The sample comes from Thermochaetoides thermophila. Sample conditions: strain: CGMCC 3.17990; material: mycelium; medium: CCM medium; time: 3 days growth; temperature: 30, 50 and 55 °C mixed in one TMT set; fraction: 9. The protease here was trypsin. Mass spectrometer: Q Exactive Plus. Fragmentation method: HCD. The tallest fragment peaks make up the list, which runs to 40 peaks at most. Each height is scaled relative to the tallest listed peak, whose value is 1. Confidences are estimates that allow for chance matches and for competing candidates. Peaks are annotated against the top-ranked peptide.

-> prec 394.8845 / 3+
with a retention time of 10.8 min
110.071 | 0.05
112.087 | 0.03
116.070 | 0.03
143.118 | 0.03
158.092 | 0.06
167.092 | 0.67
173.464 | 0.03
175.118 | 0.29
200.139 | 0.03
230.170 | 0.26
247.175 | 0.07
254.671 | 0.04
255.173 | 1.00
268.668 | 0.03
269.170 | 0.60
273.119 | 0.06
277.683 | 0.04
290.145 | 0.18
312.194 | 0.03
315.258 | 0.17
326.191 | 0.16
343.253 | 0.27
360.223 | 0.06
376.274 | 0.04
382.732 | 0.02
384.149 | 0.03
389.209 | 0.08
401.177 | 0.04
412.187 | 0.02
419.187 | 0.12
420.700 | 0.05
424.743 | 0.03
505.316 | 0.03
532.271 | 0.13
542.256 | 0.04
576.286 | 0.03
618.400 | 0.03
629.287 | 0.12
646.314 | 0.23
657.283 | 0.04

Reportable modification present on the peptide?
Yes; a TMT 6/10/11-plex tag on the N-terminus and carbamidomethylation on H2.

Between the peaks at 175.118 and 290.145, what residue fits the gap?
The gap equals 115.027 and corresponds to aspartate (D), which has a residue mass of 115.027.

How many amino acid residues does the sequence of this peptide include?
7 residues.

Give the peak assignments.
175.118 [y1], 290.145 [y2], 419.187 [y3], 532.271 [y4], 646.314 [y5], 420.700 [y6++], 343.253 [b1], 269.170 [b2++], 326.191 [b3++], 382.732 [b4++], 158.092 [y1-NH3], 273.119 [y2-NH3], 401.177 [y3-H2O], 629.287 [y5-NH3], 412.187 [y6-NH3++], 315.258 [a1], 389.209 [p-NH3+++], 110.071 [immonium H], 112.087 [immonium R-NH3], 230.170 [tag ion]

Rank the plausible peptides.
(+229.16)-LH(+57.02)NLEDR (confidence 0.90)

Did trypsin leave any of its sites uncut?
No.